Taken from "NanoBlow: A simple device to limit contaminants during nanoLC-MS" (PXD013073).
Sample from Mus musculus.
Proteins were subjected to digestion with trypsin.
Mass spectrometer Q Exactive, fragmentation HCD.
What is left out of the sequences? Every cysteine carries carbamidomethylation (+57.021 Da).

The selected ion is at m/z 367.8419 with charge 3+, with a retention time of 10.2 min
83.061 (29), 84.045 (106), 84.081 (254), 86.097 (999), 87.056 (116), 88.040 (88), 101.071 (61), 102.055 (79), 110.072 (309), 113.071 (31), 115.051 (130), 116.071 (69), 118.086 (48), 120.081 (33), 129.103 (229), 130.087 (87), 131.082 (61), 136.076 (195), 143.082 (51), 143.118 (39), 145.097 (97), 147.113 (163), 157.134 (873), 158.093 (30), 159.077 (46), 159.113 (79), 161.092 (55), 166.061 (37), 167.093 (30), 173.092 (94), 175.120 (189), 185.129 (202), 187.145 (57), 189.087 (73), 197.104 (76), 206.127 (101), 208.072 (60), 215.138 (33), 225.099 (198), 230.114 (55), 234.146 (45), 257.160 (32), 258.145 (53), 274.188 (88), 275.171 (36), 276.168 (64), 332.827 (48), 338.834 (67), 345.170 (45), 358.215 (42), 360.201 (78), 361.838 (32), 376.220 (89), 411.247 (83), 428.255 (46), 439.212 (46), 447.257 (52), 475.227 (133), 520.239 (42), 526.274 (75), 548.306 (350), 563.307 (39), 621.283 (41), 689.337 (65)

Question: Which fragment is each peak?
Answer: 88.040 [immonium D], 110.072 [immonium H], 136.076 [immonium Y], 158.093 [y(1)-NH3], 175.120 [y(1)], 197.104 [a(2)], 206.127 [y(3)^2], 225.099 [b(2)], 257.160 [y(2)-NH3], 274.188 [y(2)], 345.170 [y(5)^2], 361.838 [precursor-H2O^3], 411.247 [y(3)], 439.212 [y(7)^2], 526.274 [y(4)], 689.337 [y(5)]

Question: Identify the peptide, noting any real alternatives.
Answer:
- SHSTYDHVR (99%)

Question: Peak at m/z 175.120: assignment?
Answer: m/z 175.120 represents y(1), namely the last residue (R), charge 1+.

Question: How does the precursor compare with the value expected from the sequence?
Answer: Theory gives m/z 367.8406; the error is then +3.6 ppm.